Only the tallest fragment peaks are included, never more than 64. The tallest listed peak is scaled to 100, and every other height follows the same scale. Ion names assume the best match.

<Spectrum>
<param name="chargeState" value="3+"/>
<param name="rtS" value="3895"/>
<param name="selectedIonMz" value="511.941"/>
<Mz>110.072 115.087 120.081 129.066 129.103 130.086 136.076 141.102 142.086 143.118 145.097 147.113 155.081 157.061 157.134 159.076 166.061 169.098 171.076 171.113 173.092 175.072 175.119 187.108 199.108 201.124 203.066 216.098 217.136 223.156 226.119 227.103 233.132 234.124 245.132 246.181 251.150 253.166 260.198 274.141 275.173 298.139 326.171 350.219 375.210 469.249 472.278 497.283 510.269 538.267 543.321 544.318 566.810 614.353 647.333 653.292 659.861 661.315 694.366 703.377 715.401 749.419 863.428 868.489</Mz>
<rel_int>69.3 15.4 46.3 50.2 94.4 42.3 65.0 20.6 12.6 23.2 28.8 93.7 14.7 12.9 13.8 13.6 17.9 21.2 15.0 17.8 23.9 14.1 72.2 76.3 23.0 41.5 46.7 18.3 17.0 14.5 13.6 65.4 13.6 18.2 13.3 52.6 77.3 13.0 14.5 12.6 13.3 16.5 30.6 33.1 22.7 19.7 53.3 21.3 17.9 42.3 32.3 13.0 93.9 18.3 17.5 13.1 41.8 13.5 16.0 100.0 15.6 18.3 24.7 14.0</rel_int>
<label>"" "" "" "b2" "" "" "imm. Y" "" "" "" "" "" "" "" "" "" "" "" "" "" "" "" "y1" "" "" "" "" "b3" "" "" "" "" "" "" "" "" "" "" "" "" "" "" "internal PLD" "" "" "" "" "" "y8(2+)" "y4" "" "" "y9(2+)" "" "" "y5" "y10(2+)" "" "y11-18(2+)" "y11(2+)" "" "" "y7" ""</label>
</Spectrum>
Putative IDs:
1. GASK[Carboxymethyl]LRPLDYAER 75%
Observed mass: 1532.801 Da

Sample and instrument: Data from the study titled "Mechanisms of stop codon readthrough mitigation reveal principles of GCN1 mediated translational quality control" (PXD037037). The study's record names Caenorhabditis elegans and Homo sapiens. Digestion protease: trypsin. The measurements used Q Exactive HF as the mass spectrometer and HCD for fragmentation.